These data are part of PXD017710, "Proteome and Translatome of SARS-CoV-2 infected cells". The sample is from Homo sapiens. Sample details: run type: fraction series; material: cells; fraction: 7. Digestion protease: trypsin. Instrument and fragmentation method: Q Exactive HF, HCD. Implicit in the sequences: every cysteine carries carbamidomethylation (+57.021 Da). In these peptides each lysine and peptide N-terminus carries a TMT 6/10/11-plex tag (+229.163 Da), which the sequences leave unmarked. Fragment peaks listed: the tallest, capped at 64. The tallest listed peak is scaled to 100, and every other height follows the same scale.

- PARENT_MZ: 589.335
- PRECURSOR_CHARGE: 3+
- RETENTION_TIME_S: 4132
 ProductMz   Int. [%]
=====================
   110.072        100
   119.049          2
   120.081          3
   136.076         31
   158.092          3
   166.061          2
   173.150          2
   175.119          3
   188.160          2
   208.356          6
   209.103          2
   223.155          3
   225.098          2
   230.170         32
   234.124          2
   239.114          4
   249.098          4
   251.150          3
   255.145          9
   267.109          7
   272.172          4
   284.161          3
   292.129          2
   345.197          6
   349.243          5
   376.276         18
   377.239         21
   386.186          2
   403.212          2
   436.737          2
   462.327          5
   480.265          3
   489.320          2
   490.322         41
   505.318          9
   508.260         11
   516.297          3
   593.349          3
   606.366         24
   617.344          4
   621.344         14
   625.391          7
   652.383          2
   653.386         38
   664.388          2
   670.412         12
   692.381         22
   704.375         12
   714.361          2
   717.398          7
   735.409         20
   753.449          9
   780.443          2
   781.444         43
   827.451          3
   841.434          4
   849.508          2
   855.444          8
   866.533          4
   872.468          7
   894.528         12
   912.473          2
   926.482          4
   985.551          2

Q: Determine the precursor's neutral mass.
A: Mass (neutral) 1764.983 Da, computed as (m/z − 1.00728) × 3.

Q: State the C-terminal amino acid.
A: K, lysine.

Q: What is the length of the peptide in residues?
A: The peptide is 10 residues long.

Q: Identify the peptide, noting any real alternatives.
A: FLYQLHETEK 99%

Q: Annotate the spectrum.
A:
mz,ion
376.276,y1
505.318,y2
606.366,y3
735.409,y4
872.468,y5
436.737,y5^2
985.551,y6
377.239,b1
490.322,b2
653.386,b3
781.444,b4
894.528,b5
516.297,b6^2
717.398,y4-H2O
855.444,y5-NH3
349.243,a1
462.327,a2
625.391,a3
753.449,a4
866.533,a5
223.155,int. LH-CO
239.114,int. HE-CO
249.098,int. HE-H2O
251.150,int. LH
267.109,int. HE
292.129,int. YQ
110.072,H immonium
120.081,F immonium
136.076,Y immonium
230.170,tag ion

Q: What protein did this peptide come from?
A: U5 small nuclear ribonucleoprotein 200 kDa helicase (SNRNP200, O75643), residues 359 to 368.

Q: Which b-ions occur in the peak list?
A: b1, b2, b3, b4, b5 and b6.